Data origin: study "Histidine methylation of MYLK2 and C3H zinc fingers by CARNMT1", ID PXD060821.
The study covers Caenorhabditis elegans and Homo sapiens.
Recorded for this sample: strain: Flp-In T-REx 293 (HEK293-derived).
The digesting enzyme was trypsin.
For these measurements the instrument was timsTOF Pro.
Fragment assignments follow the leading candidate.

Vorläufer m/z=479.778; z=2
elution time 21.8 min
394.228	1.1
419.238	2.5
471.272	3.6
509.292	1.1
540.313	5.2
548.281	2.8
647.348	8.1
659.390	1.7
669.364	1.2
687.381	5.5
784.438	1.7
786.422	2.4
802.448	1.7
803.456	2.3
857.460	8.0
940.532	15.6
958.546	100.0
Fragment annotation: y(3)+ +FPR at 419.238, y(4)+ +E at 548.281, y(5)+ +V at 647.348, y(6)+ +R at 803.456, b(4)+ at 540.313, b(5)+ +F at 687.381, b(6)+ +P at 784.438, y(6)-NH3+ at 786.422, b(5)-H2O+ at 669.364, a(5)+ at 659.390, parent+ at 958.546
First choice: (ac)-LRVEFPR
P(correct): 80%